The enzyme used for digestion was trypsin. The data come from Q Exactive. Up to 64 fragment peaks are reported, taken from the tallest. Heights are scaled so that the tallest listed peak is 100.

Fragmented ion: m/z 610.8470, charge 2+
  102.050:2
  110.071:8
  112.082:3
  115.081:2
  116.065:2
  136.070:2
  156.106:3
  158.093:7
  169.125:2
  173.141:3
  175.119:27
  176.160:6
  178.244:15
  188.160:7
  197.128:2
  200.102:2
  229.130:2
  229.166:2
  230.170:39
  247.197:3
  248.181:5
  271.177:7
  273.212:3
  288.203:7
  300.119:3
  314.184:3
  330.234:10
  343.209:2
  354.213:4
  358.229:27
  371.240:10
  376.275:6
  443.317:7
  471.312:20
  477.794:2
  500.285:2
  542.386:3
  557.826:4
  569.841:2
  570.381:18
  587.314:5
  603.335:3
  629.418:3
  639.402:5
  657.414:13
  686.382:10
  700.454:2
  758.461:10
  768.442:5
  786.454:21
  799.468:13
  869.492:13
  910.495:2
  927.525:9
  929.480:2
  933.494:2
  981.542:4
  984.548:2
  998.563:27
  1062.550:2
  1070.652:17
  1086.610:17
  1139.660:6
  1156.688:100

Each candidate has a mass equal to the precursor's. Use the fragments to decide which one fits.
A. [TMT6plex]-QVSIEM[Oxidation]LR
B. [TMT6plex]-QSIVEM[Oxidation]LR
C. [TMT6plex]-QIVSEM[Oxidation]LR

Selected: C, [TMT6plex]-QIVSEM[Oxidation]LR. Compare the matched b and y ions: 6 for A, 6 for B and 8 for C.

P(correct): 0.99
Labelled peaks: 230.170 = cleaved tag, 358.229 = b1, 175.119 = y1, 786.454 = b5, 471.312 = b2, 570.381 = b3, 869.492 = b6-CH4SO, 799.468 = y7-CH4SO, 657.414 = b4, 758.461 = a5, 371.240 = y3-CH4SO, 330.234 = a1, 686.382 = y6-CH4SO, 443.317 = a2, 271.177 = y2-NH3, 158.093 = y1-NH3, 288.203 = y2, 768.442 = b5-H2O, 639.402 = b4-H2O, 587.314 = y5-CH4SO, 629.418 = a4, 542.386 = a3, 933.494 = b6, 500.285 = y4-CH4SO